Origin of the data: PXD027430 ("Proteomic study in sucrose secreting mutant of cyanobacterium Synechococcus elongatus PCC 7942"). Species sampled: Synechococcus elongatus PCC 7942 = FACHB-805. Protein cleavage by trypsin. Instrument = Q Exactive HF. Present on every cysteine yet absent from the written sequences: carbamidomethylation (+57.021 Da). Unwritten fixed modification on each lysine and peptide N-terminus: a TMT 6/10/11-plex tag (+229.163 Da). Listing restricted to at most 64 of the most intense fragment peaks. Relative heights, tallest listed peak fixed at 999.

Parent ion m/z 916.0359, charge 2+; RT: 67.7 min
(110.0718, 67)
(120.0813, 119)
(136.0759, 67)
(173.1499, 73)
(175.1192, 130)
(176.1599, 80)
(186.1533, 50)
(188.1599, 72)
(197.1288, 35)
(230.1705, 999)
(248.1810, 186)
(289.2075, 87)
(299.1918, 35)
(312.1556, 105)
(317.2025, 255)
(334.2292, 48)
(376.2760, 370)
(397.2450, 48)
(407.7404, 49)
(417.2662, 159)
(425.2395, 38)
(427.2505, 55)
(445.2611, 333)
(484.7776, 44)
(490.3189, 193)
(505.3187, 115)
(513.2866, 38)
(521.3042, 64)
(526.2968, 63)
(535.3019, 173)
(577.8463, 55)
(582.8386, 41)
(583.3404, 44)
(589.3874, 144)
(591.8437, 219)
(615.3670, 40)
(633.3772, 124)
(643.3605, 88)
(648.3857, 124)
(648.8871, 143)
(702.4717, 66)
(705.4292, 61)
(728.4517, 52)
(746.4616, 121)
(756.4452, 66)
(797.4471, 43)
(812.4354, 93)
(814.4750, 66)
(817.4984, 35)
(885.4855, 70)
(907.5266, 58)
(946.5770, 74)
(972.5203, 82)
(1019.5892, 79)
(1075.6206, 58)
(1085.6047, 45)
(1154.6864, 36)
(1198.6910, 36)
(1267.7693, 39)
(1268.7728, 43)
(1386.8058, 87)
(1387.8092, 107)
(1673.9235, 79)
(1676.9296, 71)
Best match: SQPTIESILQEK (confidence 0.99)
Mods: only the fixed ones | Chemical formula: C75[13C]8H141N17[15N]2O26 | Intensity explained: 52% | Backbone bonds with an ion: 10 of 11 | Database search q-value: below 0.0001 | Protein: Acetyl-coenzyme A synthetase (acsA, Q31NI7) | Location: 2-13 | Species: Synechococcus elongatus | Neutral mass: 1830.057 Da
Explained peaks: 230.1705 cleaved tag, 289.2075 a1, 317.2025 b1, 376.2760 y1, 417.2662 a2, 427.2505 b2-H2O, 445.2611 b2, 505.3187 y2, 615.3670 y3-H2O, 633.3772 y3, 643.3605 b4, 728.4517 y4-H2O, 746.4616 y4, 756.4452 b5, 885.4855 b6, 907.5266 precursor-NH3++, 946.5770 y6, 972.5203 b7, 1075.6206 y7, 1085.6047 b8, 1198.6910 b9, 1386.8058 y10, 1387.8092 y10 iso1